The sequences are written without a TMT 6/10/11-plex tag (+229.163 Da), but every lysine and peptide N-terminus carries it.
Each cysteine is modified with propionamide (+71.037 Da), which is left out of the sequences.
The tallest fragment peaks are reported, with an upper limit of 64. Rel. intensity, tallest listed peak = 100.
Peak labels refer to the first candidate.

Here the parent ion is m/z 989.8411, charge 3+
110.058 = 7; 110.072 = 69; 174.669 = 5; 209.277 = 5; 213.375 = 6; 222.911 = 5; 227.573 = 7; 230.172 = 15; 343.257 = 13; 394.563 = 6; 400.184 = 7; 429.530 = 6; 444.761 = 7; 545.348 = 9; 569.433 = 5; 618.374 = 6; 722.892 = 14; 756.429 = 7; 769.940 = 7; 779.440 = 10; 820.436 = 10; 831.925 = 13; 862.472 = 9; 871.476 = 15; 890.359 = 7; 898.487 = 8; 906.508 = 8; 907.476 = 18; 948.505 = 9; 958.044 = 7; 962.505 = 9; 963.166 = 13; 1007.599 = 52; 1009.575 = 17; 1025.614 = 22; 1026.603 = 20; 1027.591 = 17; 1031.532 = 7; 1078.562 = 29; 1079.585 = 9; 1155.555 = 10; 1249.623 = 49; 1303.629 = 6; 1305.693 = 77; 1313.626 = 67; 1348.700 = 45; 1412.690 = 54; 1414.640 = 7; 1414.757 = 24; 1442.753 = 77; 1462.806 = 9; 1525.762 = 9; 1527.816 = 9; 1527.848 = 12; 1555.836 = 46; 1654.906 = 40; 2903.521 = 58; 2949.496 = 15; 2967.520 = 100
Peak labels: 820.44: y7, 907.48: y8, 1155.56: y10, 1313.63: y12, 1412.69: y13, 1525.76: y14, 831.93: y15++, 343.26: b1, 545.35: b3, 906.51: b6, 1078.56: b8, 1305.69: b10, 1442.75: b11, 1555.84: b12, 1654.91: b13, 871.48: b14++, 1249.62: y12-CH4SO, 1348.70: y13-CH4SO, 862.47: b14-H2O++, 898.49: b15-NH3++, 948.51: b16-H2O++, 1414.76: a11, 1527.85: a12, 2967.52: prec, 400.18: int. GDLN, 110.07: Imm-H, 230.17: cleaved tag
Proposed peptide: LTTPTYGDLNHLVSATM(ox)SGVTTCLR
Match confidence: near certain
Chemical formula: C124[13C]4H212N33[15N]O42S2
Calculated monoisotopic mass: 2966.5044 Da
Mass error: -1.0 ppm
Share of listed intensity explained: 69%
Backbone bonds with an ion: 12 of 24
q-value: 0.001
Measured neutral mass: 2966.501 Da
Order taken from the database: P4-Y6, G7-D8, L9-N10, T16-M17, G19-R25

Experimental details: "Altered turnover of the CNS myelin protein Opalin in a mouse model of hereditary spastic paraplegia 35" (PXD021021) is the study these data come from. Material from Mus musculus was analysed. Conditions of this sample: material: brain myelin; mixed conditions: wild type and FA2H knockout at 6, 13 and 17 months. Enzymatic digestion was performed using trypsin. The mass spectrometer was LTQ Orbitrap Velos. Fragment m/z values are singly charged equivalents where a charge could be assigned, and as recorded otherwise.